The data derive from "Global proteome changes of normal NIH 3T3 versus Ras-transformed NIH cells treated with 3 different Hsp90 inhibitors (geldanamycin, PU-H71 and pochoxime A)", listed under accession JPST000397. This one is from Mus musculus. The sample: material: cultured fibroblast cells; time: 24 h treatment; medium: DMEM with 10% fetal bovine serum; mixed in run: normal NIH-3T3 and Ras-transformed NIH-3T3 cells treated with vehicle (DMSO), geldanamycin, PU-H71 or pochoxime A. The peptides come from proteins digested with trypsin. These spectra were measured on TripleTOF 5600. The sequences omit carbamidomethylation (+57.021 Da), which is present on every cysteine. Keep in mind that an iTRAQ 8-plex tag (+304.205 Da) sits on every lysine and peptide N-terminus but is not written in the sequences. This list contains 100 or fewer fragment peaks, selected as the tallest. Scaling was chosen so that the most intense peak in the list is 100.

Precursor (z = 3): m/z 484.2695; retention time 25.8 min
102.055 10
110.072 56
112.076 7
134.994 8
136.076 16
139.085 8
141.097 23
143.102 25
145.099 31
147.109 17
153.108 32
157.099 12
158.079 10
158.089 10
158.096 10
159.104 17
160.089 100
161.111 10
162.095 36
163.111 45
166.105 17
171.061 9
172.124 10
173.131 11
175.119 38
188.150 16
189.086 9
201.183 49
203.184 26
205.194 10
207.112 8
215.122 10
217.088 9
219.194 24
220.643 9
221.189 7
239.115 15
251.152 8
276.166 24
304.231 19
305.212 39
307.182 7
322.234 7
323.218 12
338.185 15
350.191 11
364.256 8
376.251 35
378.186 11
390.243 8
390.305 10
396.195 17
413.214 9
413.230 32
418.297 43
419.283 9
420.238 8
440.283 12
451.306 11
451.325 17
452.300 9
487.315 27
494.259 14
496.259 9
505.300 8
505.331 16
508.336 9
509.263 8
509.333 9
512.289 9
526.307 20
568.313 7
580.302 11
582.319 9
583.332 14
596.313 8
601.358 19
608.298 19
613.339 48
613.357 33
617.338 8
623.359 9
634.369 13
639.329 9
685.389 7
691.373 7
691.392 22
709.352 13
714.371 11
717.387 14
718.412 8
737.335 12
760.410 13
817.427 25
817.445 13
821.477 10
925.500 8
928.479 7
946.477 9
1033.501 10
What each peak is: y1 = 175.12 | y2 = 276.17 | y3 = 413.23 | y3^2 = 207.11 | y4 = 526.31 | y5 = 613.34 | y6 = 760.41 | y7 = 817.43 | y8 = 946.48 | y9 = 1033.50 | b1 = 418.30 | b2 = 505.33 | b3 = 634.37 | b4 = 691.39 | b6 = 925.50 | y3-NH3 = 396.20 | y5-NH3 = 596.31 | y8-H2O = 928.48 | b2-H2O = 487.32 | a1 = 390.31 | internal-SIH = 338.19 | imm(E) = 102.06 | imm(H) = 110.07 | tag ion = 305.21
Sequence: LSEGFSIHTR
Conf.: almost certain
Explained intensity: 31%
Cleavages seen: 9 of 9
Protein: Proteasome subunit beta type-1 (Psmb1, O09061)
Observed mass: 1449.787 Da
Order not shown by the fragments: none